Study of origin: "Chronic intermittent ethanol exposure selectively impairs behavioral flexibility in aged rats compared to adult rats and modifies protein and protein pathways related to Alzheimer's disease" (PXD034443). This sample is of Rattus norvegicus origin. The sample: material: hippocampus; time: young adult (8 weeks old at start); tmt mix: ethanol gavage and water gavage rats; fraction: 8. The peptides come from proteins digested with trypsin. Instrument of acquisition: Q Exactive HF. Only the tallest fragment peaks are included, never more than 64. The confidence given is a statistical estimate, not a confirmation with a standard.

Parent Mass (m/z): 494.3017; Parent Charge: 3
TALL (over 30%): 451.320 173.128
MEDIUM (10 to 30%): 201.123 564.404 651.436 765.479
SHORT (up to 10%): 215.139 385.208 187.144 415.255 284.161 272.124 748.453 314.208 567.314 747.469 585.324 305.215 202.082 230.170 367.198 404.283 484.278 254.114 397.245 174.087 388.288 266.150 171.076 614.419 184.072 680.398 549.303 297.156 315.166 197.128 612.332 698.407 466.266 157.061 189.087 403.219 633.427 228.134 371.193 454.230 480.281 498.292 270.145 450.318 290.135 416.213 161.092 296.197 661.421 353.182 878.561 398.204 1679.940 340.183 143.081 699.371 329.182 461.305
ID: SLLTSTINSIK(tmtpro) 99%
Calculated mass: 1479.8833 Da
Precursor error: -0.0 ppm
Bonds covered: 8 of 10
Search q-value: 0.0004
Protein's organism: Rattus norvegicus
Observed mass: 1479.883 Da
Order not fixed by the main ion series: S1-L2, S5-T6
Fragment matches: 451.320 = y1, 564.404 = y2, 651.436 = y3, 765.479 = y4, 878.561 = y5, 201.123 = b2, 314.208 = b3, 415.255 = b4, 633.427 = y3-H2O, 747.469 = y4-H2O, 748.453 = y4-NH3, 296.197 = b3-H2O, 397.245 = b4-H2O, 484.278 = b5-H2O, 585.324 = b6-H2O, 698.407 = b7-H2O, 173.128 = a2, 161.092 = internal TS-CO, 171.076 = internal TS-H2O, 174.087 = internal NS-CO, 184.072 = internal NS-H2O, 187.144 = internal LT-CO, 189.087 = internal TS, 197.128 = internal LT-H2O, 202.082 = internal NS, 215.139 = internal LT, 228.134 = internal IN, 272.124 = internal TST-H2O, 290.135 = internal TST, 297.156 = internal INS-H2O, 315.166 = internal INS, 329.182 = internal TIN, 403.219 = internal LTST, 416.213 = internal STIN, 305.215 = tag ion